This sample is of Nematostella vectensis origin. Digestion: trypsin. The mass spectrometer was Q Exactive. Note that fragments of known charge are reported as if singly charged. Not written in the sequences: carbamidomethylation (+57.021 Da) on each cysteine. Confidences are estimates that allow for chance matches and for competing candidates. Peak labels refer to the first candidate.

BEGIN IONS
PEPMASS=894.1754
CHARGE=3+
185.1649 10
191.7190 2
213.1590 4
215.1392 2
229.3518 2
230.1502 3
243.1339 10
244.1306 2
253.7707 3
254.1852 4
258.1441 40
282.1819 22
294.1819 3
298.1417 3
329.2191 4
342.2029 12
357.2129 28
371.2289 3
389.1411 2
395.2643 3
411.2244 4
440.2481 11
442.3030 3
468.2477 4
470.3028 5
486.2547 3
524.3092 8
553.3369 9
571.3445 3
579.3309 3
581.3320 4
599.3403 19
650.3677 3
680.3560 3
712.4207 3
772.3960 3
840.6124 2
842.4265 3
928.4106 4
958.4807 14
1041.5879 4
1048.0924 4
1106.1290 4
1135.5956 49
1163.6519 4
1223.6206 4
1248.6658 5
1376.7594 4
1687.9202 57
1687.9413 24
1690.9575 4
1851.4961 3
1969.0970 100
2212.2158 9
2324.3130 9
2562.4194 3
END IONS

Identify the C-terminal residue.
Lysine (K).

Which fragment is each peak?
294.1819 y2 +FK; 579.3309 y4 +WV; 650.3677 y5 +A; 1135.5956 y9; 1248.6658 y10 +L; 1376.7594 y11 +K; 1687.9202 y14 +PVD; 1969.0970 y17 +PAI; 1041.5879 y18^2 +I; 1106.1290 y19^2 +E; 2324.3130 y20 +I; 258.1441 b3 +SGI; 357.2129 b4 +V; 470.3028 b5 +I; 599.3403 b6 +E; 712.4207 b7 +I; 581.3320 b6-18; 230.1502 a3; 329.2191 a4; 442.3030 a5; 571.3445 a6; 185.1649 internal IV-28; 213.1590 internal IV; 215.1392 internal IE-28; 243.1339 internal IE; 244.1306 internal DK; 282.1819 internal IPA; 342.2029 internal VIE; 395.2643 internal IPAI; 411.2244 internal EIPA; 440.2481 internal PVDK; 553.3369 internal PVDKL

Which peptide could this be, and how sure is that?
SGIVIEIPAIPVDKLPTTWAWVFK, probability 0.99

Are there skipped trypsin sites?
Missed after K14; count 1.